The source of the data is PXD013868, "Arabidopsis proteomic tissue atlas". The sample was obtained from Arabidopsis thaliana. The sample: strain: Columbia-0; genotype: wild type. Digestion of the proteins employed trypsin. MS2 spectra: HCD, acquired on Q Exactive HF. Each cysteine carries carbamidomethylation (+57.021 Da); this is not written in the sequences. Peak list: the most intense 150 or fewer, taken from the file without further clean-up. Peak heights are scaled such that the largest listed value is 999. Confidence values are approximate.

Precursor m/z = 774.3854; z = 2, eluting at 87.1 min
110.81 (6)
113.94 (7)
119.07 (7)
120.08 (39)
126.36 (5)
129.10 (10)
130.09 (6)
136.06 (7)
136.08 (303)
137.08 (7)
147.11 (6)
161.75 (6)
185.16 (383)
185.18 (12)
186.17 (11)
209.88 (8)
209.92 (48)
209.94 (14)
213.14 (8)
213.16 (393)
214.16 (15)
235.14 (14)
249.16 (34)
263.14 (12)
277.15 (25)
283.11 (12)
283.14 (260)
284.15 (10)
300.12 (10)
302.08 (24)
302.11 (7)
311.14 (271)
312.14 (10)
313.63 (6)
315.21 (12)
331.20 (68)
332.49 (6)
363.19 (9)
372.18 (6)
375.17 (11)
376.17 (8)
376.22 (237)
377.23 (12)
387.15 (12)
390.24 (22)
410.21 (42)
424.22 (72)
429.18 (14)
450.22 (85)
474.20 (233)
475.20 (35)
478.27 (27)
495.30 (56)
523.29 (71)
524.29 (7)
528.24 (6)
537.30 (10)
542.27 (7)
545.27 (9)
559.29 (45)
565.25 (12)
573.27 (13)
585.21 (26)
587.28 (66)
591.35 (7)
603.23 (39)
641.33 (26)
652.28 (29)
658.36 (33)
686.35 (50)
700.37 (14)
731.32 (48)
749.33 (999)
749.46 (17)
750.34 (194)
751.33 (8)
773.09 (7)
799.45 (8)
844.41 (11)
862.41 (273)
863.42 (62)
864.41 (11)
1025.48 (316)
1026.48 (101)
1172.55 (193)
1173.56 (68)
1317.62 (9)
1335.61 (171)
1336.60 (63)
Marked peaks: 120.08 imm(F); 129.10 y1-H2O; 130.09 y1-NH3; 136.08 imm(Y); 137.08 imm(Y) isotope; 147.11 y1; 185.16 a2; 186.17 a2 isotope; 213.16 b2; 214.16 b2 isotope; 235.14 internal VY-CO; 249.16 internal YI-CO; 263.14 internal VY; 277.15 internal YI; 283.14 internal YF-CO; 284.15 internal YF-CO isotope; 300.12 internal PSD; 311.14 internal YF; 312.14 internal YF isotope; 363.19 y3; 375.17 y7(2+); 376.22 b3; 377.23 b3 isotope; 387.15 internal PSDS; 410.21 internal VYF; 424.22 internal FYI; 450.22 y4; 474.20 internal YFY; 475.20 internal YFY isotope; 495.30 a4; 523.29 b4; 524.29 b4 isotope; 565.25 y5; 573.27 internal VYFY; 587.28 internal YFYI; 603.23 internal PSDSSE; 652.28 y6; 658.36 a5; 686.35 b5; 731.32 y7-H2O; 749.33 y7; 750.34 y7 isotope; 844.41 y8-H2O; 862.41 y8; 863.42 y8 isotope; 1025.48 y9; 1026.48 y9 isotope; 1172.55 y10; 1173.56 y10 isotope; 1335.61 y11
Ranked matches:
* LVYFYIPSDSSEK (99%)
Modified residues: none
Chemical formula: C73H106N14O23
Theoretical neutral mass: 1546.7555 Da
Precursor mass error: +0.5 ppm
Measured neutral mass: 1546.756 Da